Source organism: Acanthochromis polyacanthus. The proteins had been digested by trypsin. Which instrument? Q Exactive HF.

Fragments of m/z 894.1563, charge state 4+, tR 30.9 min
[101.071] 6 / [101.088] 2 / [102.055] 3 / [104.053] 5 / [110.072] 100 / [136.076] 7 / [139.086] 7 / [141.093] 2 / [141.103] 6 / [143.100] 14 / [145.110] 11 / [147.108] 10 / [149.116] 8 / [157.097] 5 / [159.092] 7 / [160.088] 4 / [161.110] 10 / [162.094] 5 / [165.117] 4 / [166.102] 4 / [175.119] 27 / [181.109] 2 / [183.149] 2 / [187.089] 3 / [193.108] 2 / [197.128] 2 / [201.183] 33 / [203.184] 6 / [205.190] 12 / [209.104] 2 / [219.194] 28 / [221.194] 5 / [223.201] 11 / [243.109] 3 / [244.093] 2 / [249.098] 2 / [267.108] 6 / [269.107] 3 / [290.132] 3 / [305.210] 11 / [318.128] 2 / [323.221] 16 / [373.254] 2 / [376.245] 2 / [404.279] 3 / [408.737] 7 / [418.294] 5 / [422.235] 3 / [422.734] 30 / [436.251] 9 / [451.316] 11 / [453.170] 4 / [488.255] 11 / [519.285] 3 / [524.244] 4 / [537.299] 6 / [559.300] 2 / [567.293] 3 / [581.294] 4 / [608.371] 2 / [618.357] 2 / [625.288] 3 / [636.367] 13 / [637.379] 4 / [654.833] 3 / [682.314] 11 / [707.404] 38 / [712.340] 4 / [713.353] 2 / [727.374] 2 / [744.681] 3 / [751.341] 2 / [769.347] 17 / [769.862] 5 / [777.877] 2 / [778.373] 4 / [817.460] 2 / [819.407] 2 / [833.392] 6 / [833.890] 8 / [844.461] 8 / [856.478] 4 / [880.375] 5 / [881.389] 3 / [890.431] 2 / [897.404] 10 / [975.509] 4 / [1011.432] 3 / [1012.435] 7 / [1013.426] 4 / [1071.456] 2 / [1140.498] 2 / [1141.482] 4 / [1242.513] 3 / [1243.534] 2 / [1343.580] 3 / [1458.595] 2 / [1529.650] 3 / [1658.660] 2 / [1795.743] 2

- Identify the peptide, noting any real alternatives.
  (itraq8)-MTVAHMWFDNQIHEADTTEN(deam)QSGTSFDR 0.98

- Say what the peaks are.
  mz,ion
101.07,immonium Q
102.06,immonium E
104.05,immonium M
110.07,immonium H
159.09,immonium W
175.12,y1
181.11,int. AH-CO
209.10,int. AH
243.11,int. NQ
244.09,int. N(deam)Q
249.10,int. HE-H2O
267.11,int. HE
269.11,int. HM
290.13,int. MW-CO
305.21,intact tag
318.13,int. MW
422.73,b5(2+)
436.25,b1
453.17,int. HEAD
488.26,b6(2+)
519.29,b2-H2O
524.24,y4
537.30,b2
581.29,b7(2+)
608.37,a3
618.36,b3-H2O
625.29,y5
636.37,b3
654.83,b8(2+)
682.31,y6
707.40,b4
712.34,b9(2+)
751.34,y7-H2O
769.35,y7
833.39,b11(2+)
833.89,b11(2+)+i
844.46,b5
880.38,y8-NH3
897.40,y8
975.51,b6
1012.44,y9
1141.48,y10
1242.51,y11
1343.58,y12
1458.60,y13
1658.66,y15
1795.74,y16

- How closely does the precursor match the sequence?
  A theoretical m/z of 894.1543 puts the error at +2.3 ppm.